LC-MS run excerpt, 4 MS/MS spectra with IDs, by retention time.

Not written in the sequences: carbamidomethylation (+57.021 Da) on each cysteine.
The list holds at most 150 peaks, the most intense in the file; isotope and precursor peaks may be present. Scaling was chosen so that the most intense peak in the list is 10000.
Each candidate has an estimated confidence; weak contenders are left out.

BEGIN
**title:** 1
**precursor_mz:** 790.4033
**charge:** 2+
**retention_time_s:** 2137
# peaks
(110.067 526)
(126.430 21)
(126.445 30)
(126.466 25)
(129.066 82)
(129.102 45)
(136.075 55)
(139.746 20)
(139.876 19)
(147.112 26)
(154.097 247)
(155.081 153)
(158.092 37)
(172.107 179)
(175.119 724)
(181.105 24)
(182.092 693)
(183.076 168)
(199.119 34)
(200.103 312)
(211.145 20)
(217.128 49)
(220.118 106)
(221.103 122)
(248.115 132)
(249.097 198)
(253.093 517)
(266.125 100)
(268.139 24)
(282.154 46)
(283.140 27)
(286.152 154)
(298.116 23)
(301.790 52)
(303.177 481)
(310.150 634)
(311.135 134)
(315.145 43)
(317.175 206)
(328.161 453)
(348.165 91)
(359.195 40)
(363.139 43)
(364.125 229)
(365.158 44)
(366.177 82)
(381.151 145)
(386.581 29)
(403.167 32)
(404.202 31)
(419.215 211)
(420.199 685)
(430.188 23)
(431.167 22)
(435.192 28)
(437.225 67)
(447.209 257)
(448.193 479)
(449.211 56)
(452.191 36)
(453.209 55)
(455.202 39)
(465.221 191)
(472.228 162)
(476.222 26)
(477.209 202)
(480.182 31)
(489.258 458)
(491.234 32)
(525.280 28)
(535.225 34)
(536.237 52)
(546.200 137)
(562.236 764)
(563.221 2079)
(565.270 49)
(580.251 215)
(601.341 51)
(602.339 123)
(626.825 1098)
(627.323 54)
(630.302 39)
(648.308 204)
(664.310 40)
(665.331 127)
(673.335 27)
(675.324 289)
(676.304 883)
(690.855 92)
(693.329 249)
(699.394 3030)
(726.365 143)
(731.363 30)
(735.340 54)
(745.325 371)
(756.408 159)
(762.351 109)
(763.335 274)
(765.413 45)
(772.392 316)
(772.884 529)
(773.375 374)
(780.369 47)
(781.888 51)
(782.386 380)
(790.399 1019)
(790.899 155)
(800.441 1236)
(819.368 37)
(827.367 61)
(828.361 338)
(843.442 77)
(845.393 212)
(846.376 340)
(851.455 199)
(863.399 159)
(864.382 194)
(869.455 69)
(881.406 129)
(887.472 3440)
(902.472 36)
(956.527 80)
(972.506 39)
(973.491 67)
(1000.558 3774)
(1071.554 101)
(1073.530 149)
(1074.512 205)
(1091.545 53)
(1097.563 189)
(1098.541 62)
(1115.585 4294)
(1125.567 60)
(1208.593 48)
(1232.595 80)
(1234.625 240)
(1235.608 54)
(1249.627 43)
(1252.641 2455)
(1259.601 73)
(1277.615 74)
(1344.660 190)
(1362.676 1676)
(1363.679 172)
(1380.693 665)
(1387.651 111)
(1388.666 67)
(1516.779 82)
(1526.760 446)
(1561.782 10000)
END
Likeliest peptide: QAQHDLSTPLWQR (confident, 99%)
Annotated peaks:
y9 1115.585
y8 1000.558
y7 887.472
y5 699.394
y10 1252.641
b5-NH3 563.221
y6 800.441
y10++ 626.825
prec++ 790.399
b6-NH3 676.304
b5-H2O 562.236
y1 175.119
b2-H2O 182.092
y11 1380.693
b3-H2O 310.150
int. HD 253.093
y2 303.177
b4-NH3 448.193
y3 489.258
b3 328.161
b2 200.103
b6-H2O 675.324
b7-NH3 763.335
b4-H2O 447.209
b6 693.329
y10-H2O 1234.625
b5 580.251
b10-NH3 1074.512
b8-NH3 864.382
b4 465.221
y9-H2O 1097.563
a2 172.107
b2-NH3 183.076
y3-NH3 472.228
b8-H2O 863.399
prec++ isotope 790.899
y2-NH3 286.152
b10-H2O 1073.530
int. QHD 381.151
b3-NH3 311.135
b8 881.406
y4 602.339
b7-H2O 762.351
int. QH 266.125
y11++ 690.855
int. HDL 366.177
b11 1277.615
y7-H2O 869.455
a4 437.225
int. HDLS 453.209
y10++ isotope 627.323
y10-NH3 1235.608
b10 1091.545
prec-NH3++ 781.888
b7 780.369
int. WQ 315.145
a11 1249.627
y1-NH3 158.092
int. AQHD 452.191
int. PLWQ 525.280
int. PL 211.145

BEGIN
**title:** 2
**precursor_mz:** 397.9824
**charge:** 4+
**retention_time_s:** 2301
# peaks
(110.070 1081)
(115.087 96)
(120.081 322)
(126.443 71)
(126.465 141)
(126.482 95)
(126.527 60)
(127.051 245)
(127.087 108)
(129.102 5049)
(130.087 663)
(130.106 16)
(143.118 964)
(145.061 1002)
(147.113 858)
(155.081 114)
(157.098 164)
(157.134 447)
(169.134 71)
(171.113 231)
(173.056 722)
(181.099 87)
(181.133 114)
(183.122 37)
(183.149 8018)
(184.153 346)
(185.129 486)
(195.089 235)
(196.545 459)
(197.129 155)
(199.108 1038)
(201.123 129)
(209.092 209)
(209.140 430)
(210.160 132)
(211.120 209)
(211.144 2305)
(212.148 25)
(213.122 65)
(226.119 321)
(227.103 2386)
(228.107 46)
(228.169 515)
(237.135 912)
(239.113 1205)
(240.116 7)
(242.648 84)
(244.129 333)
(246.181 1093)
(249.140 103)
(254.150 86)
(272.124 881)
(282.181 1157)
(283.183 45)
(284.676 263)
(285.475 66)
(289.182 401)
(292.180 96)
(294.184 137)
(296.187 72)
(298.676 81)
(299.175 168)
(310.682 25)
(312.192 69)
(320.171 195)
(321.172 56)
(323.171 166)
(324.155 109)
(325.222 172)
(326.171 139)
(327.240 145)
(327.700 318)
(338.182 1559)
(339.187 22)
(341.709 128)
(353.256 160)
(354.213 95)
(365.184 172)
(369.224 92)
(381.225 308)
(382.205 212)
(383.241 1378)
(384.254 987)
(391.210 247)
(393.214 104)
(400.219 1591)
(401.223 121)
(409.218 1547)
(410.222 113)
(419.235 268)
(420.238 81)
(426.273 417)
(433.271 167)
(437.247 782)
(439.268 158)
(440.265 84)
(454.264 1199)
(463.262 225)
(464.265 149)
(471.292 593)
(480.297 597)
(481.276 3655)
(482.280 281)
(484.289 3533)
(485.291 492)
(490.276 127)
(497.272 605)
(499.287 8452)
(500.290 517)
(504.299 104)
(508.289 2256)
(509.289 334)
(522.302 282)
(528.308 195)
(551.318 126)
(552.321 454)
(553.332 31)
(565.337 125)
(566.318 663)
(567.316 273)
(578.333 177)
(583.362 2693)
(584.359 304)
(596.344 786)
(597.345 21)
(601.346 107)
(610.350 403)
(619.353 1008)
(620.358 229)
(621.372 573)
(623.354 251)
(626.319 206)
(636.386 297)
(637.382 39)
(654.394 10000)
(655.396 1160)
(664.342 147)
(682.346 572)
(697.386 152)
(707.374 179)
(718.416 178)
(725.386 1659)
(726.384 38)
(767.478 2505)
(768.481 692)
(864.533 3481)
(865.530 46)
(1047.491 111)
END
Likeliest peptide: DGVKVPEPIAVTHVK (confident, 99%)
Annotated peaks:
y6 654.394
b5 499.287
int. PI-CO 183.149
y1-H2O 129.102
b5-H2O 481.276
y4 484.289
y8 864.533
y5 583.362
y7 767.478
int. PE 227.103
int. PI 211.144
b7 725.386
b4 400.219
int. VTH 338.182
int. AVTH 409.218
y3 383.241
int. TH 239.113
int. KVPE 454.264
y6 isotope 655.396
int. PIA 282.181
y2 246.181
immonium H 110.070
int. PE-CO 199.108
int. PIAVTH 619.353
a2 145.061
int. AV-CO 143.118
int. HV 237.135
b3 272.124
y1 147.113
b6 596.344
b2 173.056
y7 isotope 768.481
y1-NH3 130.087
a5 471.292
b5 isotope 500.290
y2-H2O 228.169
y4 isotope 485.291
int. IA 185.129
int. IA-CO 157.134
int. HV-CO 209.140
int. PI-CO isotope 184.153
a3 244.129
y6++ 327.700
y6-H2O 636.386
b5-H2O isotope 482.280
int. AV 171.113
int. PIAVTH isotope 620.358
b4-H2O 382.205
int. PE-H2O 209.092
int. TH-CO 211.120
int. VTH-H2O 320.171
b7-H2O 707.374
b6-H2O 578.333
int. KVP 325.222
int. GV 157.098
int. VP 197.129
a7 697.386
int. VKV 327.240
int. VPE 326.171
int. VT 201.123
b4 isotope 401.223
int. AVTH isotope 410.222
int. PEP 324.155
y5++ 292.180
y14++++ 369.224
y4++ 242.648
b6++ 298.676
int. VP-CO 169.134
int. VTH-H2O isotope 321.172
y8 isotope 865.530
int. PE isotope 228.107
int. PIA isotope 283.183
b7 isotope 726.384
int. PI isotope 212.148
int. VTH isotope 339.187
b6 isotope 597.345
y1-H2O isotope 130.106
int. TH isotope 240.116

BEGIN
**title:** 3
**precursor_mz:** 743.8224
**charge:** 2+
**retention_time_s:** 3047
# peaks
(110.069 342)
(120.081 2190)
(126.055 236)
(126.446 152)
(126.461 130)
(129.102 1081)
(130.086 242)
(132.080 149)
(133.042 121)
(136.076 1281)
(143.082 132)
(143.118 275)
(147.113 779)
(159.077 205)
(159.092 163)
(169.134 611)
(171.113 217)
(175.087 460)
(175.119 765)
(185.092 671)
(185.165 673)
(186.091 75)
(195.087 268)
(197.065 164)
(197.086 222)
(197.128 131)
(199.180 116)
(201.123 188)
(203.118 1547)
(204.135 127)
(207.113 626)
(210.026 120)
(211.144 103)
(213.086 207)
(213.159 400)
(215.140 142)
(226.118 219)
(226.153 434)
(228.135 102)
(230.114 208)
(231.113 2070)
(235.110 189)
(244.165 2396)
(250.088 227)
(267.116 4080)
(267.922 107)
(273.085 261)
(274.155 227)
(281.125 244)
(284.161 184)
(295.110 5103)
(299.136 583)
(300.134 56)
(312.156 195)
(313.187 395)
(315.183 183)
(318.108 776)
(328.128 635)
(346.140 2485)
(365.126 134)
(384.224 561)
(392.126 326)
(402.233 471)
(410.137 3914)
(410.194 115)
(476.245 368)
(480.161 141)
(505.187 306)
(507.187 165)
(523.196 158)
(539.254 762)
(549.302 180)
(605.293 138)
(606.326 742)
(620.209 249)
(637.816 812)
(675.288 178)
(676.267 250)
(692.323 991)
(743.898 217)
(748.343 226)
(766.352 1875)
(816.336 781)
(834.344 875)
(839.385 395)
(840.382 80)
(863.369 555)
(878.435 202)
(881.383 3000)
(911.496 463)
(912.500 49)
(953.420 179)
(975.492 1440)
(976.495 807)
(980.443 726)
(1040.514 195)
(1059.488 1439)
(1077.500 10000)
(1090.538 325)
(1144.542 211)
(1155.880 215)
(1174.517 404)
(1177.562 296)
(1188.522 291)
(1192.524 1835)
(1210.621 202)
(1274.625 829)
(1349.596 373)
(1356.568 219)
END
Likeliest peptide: M[+15.9949]FDPVDCGFGTPK (confident, 99%)
Annotated peaks:
y10 1077.500
b2 295.110
a2 267.116
b3 410.137
y8 881.383
b3-CH4SO 346.140
y2 244.165
immonium F 120.081
b2-CH4SO 231.113
y7 766.352
y11 1192.524
y10-H2O 1059.488
y1-H2O 129.102
y1 147.113
y10++ 539.254
y6 606.326
y9 980.443
int. DP-CO 185.092
int. PV-CO 169.134
y4-H2O 384.224
y8-H2O 863.369
y4 402.233
y2-H2O 226.153
y11-H2O 1174.517
b3-H2O 392.126
y1-NH3 130.086
y7-H2O 748.343
int. DP 213.086
int. GT 159.077
int. DPV 312.156
y5 549.302
b4 507.187
int. CGF 365.126
int. PV 197.128
immonium C(cam) 133.042

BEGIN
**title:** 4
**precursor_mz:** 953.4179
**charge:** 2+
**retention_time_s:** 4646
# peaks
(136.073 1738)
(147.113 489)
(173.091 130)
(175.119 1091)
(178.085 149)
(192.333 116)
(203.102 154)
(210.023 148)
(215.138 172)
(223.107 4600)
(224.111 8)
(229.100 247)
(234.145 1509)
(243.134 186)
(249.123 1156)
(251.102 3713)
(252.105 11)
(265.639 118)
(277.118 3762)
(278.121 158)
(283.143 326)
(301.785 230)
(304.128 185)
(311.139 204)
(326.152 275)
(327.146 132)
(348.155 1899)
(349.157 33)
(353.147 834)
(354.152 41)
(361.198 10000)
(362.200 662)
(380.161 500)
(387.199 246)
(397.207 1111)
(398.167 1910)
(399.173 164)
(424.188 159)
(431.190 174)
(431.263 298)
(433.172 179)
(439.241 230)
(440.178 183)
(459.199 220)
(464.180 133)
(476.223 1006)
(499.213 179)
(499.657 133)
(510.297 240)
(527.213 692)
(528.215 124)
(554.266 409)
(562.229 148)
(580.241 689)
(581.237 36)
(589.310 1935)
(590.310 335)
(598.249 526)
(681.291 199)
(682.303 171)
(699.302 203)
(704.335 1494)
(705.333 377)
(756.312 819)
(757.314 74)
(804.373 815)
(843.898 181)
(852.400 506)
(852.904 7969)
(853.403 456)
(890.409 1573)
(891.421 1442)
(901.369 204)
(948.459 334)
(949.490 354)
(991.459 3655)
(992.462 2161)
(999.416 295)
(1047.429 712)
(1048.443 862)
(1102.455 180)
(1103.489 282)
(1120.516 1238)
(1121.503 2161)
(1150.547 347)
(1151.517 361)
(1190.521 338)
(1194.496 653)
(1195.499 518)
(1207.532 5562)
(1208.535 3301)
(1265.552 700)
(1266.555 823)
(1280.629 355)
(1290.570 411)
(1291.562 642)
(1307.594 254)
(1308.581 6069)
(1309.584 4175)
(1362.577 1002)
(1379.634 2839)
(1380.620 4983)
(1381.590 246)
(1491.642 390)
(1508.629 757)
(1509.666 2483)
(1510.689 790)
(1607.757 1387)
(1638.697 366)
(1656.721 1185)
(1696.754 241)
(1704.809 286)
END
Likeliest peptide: SYFEATSETWDLDWR (confident, 99%)
Annotated peaks:
y2 361.198
y10 1308.581
y9 1207.532
a2 223.107
y10 isotope 1309.584
int. FE 277.118
b2 251.102
y7 991.459
y9 isotope 1208.535
y11 1379.634
y7 isotope 992.462
y4 589.310
b3 398.167
int. FEA 348.155
immonium Y 136.073
y6 890.409
y5 704.335
y8 1120.516
int. FE-CO 249.123
y1 175.119
y3 476.223
y11-NH3 1362.577
b4 527.213
b5-H2O 580.241
y2 isotope 362.200
y10-NH3 1291.562
b5 598.249
b3-H2O 380.161
y10-H2O 1290.570
y12-NH3 1491.642
y5 isotope 705.333
y13-NH3 1638.697
y9-NH3 1190.521
y4 isotope 590.310
int. YF-CO 283.143
y8-NH3 1103.489
y3-NH3 459.199
int. YF 311.139
b6 699.302
b6-H2O 681.291
int. YFE 440.178
b3 isotope 399.173
int. FE isotope 278.121
int. AT 173.091
b4 isotope 528.215
int. FEA isotope 349.157
b2 isotope 252.105
a2 isotope 224.111

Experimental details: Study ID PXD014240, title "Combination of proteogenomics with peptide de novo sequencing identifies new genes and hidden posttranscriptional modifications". The sample was prepared from Sordaria macrospora. Experimental condition: strain: R19027 (wild type); genotype: wild type; genome: PRJNA391581; material: mycelium; time: 7 days; medium: BMM liquid medium; method: trypsin digestion, pH 8. Digestion: trypsin.